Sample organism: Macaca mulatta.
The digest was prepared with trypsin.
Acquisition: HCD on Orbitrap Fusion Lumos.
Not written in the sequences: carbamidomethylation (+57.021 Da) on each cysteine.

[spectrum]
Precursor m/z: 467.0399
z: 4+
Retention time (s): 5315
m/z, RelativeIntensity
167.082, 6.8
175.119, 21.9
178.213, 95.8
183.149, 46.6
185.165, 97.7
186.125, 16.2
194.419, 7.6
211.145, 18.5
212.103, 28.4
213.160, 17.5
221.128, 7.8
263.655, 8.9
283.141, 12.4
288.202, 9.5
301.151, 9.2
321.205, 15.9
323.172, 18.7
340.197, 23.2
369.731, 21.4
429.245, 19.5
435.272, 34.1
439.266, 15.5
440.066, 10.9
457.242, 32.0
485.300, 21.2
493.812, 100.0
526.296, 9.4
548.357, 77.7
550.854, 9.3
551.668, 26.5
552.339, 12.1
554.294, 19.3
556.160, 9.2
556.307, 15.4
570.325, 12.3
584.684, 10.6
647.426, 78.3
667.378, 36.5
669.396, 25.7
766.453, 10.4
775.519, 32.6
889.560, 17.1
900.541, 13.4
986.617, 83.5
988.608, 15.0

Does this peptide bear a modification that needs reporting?
No, there is none to report.

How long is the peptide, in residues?
Its length is 17 residues.

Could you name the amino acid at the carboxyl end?
Residue: arginine (R).

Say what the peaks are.
175.119 = y1, 183.149 = PI-CO internal, 185.165 = a2, 186.125 = GK internal, 211.145 = PI internal, 212.103 = PN internal, 213.160 = b2, 288.202 = y2, 301.151 = DGK internal, 340.197 = PNK internal, 435.272 = y3, 439.266 = PNKV internal, 485.300 = y8-NH3 2+, 493.812 = y8 2+, 548.357 = y4, 551.668 = y15 3+, 570.325 = b6, 647.426 = y5, 669.396 = b7, 766.453 = b8, 775.519 = y6, 889.560 = y7, 986.617 = y8

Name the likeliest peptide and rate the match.
LVDGKGVPIPNKVIFIR (99%)

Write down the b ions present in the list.
b2, b6, b7 and b8.

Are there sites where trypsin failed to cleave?
Missed sites: 2, after K5 and K12.

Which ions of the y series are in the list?
y1, y2, y3, y4, y5, y6, y7, y8 and y15.

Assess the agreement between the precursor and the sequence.
m/z calculated: 467.0397. Resulting error: +0.4 ppm.